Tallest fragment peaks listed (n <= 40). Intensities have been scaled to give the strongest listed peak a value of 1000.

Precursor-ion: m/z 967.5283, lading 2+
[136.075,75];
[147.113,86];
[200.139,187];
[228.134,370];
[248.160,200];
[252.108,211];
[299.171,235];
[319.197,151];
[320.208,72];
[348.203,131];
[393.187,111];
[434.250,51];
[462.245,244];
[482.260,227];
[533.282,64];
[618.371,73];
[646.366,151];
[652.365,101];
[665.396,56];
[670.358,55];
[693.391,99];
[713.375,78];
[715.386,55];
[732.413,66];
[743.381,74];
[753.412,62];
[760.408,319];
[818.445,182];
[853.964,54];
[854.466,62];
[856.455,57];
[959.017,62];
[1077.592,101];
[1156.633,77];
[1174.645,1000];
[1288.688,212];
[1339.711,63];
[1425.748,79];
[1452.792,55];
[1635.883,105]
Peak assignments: y1 +K (147.113) | y2 +T (248.160) | y3 +A (319.197) | y4 +Y (482.260) | y6 +GI (652.365) | y7 +T (753.412) | y10 +PNL (1077.592) | y11 +P (1174.645) | y12 +N (1288.688) | y13 +H (1425.748) | y13++ (713.375) | y15 +PL (1635.883) | y15++ (818.445) | y16++ +A (853.964) | b2 +NL (228.134) | b3 +A (299.171) | b6 +PLH (646.366) | b7 +N (760.408) | b13 (1339.711) | b13++ (670.358) | b14 +I (1452.792) | y11-H2O (1156.633) | b7-NH3 (743.381) | a2 (200.139) | a6 (618.371) | a7 (732.413) | prec-NH3++ (959.017) | int(HN) (252.108) | int(PLH) (348.203) | int(PLHN) (462.245) | immonium Y (136.075) | y16++ isotope (854.466)
Peptide: NLAPLHNPPNLTGIYATK
Conf.: 99%
PTMs: none; Chemical formula: C88H140N24O25; Error: -0.1 ppm; Explained intensity: 90%; Source protein: Acetate kinase (ackA, B5Y7W0); Residues: 118-135; Taxon: Coprothermobacter proteolyticus; Precursor neutral mass: 1933.042 Da

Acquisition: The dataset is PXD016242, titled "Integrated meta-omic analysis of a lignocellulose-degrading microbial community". Recorded for this sample: organism: SEM1b microbial consortium (Ruminiclostridium thermocellum, Coprothermobacter proteolyticus, Methanothermobacter thermautotrophicus and others); material: cells from culture; medium: spruce cellulose medium; time: 13 h. Digestion: trypsin. Run on Q Exactive, fragmented with HCD.